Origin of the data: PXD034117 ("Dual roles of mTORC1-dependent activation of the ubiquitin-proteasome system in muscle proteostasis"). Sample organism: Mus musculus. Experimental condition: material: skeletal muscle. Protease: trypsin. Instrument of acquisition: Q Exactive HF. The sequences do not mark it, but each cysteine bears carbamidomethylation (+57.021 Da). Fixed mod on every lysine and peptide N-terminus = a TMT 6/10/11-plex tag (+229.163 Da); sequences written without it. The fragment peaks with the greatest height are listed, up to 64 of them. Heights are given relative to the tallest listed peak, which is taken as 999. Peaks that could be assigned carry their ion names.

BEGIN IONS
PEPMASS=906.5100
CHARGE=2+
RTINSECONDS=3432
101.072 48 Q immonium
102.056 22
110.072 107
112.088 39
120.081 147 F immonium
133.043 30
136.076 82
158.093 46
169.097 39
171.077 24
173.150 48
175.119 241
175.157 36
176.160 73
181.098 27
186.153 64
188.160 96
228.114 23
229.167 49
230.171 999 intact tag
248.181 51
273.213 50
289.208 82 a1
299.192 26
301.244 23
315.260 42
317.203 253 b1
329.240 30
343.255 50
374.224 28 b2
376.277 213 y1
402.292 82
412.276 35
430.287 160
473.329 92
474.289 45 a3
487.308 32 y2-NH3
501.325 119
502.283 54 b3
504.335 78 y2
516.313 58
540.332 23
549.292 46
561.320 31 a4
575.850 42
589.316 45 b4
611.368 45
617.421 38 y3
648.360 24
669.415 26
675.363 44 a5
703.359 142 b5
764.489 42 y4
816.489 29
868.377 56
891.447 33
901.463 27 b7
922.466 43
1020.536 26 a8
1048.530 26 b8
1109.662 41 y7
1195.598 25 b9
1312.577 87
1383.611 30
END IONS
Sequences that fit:
1) SGQSNPTFFLQK (confidence 0.99)
PTMs: only the fixed ones
Formula: C77[13C]8H132N18[15N]2O23
Explained intensity: 51%
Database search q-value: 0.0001
Precursor neutral mass: 1811.005 Da
Order taken from the database: P6-T7